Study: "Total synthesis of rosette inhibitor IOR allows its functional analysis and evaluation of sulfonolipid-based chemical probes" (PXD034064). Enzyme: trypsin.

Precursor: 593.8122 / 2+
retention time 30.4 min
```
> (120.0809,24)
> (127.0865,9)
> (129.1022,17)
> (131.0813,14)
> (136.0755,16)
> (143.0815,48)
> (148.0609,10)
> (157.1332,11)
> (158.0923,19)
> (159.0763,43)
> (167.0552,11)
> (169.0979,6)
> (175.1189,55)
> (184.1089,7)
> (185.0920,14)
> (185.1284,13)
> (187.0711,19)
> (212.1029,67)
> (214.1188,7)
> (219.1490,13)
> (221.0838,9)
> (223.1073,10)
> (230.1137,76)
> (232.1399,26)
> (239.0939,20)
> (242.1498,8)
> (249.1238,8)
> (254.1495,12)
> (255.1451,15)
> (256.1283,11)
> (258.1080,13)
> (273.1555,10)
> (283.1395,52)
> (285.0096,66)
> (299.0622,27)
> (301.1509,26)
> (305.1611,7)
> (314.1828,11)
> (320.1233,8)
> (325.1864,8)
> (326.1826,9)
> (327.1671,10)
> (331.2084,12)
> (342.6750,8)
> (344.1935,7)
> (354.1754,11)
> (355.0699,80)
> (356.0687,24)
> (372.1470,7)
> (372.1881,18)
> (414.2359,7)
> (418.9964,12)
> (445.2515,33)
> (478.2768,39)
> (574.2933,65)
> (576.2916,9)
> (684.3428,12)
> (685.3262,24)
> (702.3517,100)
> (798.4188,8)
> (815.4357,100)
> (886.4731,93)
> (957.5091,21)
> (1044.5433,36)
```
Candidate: AASAALQENVGR (confident, 99%)
Molecular formula: C48H83N17O18; Calculated mass: 1185.6102 Da; Error: -0.3 ppm; Bonds covered: 10 of 11; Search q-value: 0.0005; Protein match: Uncharacterized protein (PTSG_09052, F2UM27); Species: Salpingoeca rosetta; Measured neutral mass: 1185.610 Da; Order not shown by the fragments: none
Annotation:
| m/z | ion |
|---|---|
| 175.1189 | y1 |
| 232.1399 | y2 |
| 331.2084 | y3 |
| 445.2515 | y4 |
| 574.2933 | y5 |
| 702.3517 | y6 |
| 815.4357 | y7 |
| 886.4731 | y8 |
| 957.5091 | y9 |
| 1044.5433 | y10 |
| 143.0815 | b2 |
| 230.1137 | b3 |
| 301.1509 | b4 |
| 372.1881 | b5 |
| 158.0923 | y1-NH3 |
| 314.1828 | y3-NH3 |
| 684.3428 | y6-H2O |
| 685.3262 | y6-NH3 |
| 342.6750 | y6-H2O^2 |
| 212.1029 | b3-H2O |
| 283.1395 | b4-H2O |
| 354.1754 | b5-H2O |
| 273.1555 | a4 |
| 344.1935 | a5 |
| 131.0813 | internal AS-CO |
| 157.1332 | internal AL-CO |
| 159.0763 | internal AS |
| 185.1284 | internal AL |
| 214.1188 | internal NV |
| 242.1498 | internal LQ |
| 258.1080 | internal QE |